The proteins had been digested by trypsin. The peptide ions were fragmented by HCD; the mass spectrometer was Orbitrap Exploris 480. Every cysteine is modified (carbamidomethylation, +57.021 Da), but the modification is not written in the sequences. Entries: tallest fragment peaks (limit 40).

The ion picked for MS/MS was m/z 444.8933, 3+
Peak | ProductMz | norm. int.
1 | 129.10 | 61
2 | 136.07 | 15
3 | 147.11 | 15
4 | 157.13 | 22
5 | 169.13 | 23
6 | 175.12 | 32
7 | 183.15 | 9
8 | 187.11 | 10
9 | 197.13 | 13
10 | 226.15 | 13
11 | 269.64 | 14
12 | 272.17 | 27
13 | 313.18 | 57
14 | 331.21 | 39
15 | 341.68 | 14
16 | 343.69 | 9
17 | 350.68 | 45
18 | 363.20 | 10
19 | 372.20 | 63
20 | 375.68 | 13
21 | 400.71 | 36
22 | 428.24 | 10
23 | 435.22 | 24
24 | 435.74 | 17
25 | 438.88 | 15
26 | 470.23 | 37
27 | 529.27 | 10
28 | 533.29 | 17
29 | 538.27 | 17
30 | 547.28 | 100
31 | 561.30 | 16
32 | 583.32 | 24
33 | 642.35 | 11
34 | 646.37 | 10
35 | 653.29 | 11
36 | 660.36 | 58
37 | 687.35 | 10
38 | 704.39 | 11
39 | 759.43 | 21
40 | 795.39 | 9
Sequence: TRPDLPN(+0.98)HEPR, 0.99
PTMs: deamidation on N7 | Elemental formula: C56H89N19O19 | Theoretical neutral mass: 1331.6582 Da | Precursor mass error: -0.1 ppm | Cleavages seen: 6 of 10 | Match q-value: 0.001 | Observed mass: 1331.658 Da
Identified fragments: y1 = 175.12; y4^2 = 269.64; y2 = 272.17; y6^2 = 375.68; precursor-H2O^3 = 438.88; b4 = 470.23; y4 = 538.27; b5 = 583.32; y5 = 653.29; b7 = 795.39